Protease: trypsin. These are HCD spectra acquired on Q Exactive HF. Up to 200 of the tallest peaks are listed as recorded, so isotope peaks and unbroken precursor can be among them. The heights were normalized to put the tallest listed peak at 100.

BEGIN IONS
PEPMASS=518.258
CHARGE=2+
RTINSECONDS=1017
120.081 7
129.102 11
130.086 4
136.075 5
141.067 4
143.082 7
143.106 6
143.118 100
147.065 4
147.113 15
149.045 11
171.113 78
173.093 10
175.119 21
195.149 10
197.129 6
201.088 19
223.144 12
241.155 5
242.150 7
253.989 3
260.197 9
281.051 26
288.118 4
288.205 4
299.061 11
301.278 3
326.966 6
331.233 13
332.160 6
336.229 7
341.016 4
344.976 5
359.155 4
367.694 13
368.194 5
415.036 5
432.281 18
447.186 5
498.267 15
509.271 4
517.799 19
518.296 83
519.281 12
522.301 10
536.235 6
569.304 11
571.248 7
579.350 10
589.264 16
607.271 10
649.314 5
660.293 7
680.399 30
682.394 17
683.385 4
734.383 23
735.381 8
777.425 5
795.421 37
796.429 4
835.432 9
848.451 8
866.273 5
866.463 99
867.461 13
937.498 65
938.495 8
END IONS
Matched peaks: 120.08 imm F, 173.09 a2, 175.12 y1, 201.09 b2, 288.21 y2, 367.69 y6(2+), 368.19 y6(2+)+i, 522.30 y4, 734.38 y6, 735.38 y6+i, 835.43 y7
Peptide: AETPDFSIR
P(correct): 90%
Modified residues: none | Calculated mass: 1034.5033 Da | Share of listed intensity explained: 12% | Bond coverage: 5 of 8 | Residues whose order the peaks leave open: A1-E2, P4-D5, F6-S7